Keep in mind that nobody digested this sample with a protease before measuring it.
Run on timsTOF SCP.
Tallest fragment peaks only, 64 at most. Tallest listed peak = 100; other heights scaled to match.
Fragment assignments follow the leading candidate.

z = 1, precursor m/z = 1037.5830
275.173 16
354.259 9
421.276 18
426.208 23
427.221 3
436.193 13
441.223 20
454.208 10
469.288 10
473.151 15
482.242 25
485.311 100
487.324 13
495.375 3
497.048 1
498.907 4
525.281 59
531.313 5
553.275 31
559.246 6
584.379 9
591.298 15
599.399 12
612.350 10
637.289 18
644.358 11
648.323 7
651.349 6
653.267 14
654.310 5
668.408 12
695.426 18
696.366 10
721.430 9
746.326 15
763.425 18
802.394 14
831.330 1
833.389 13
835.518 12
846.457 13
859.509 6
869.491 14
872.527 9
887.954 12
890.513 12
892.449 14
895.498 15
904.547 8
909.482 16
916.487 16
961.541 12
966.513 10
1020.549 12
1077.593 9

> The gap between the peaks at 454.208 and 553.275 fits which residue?
The difference is 99.067, which corresponds to valine (V), residue mass 99.068.

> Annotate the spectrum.
y2 275.173, a5 426.208, b5-H2O 436.193, b5 454.208, y4 485.311, a6 525.281, b6 553.275, y5 584.379, y6 721.430, b8 763.425, y8 895.498, p-NH3 1020.549

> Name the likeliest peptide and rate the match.
AASSHVPIQK - firm

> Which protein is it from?
Cullin-4B (CUL4B, Q13620), residues 108 to 117.

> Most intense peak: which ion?
Peak m/z 485.311 -> y4: the last 4 residues (PIQK), charge 1+.

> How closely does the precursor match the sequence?
The expected m/z is 1037.5738, making the error +8.8 ppm.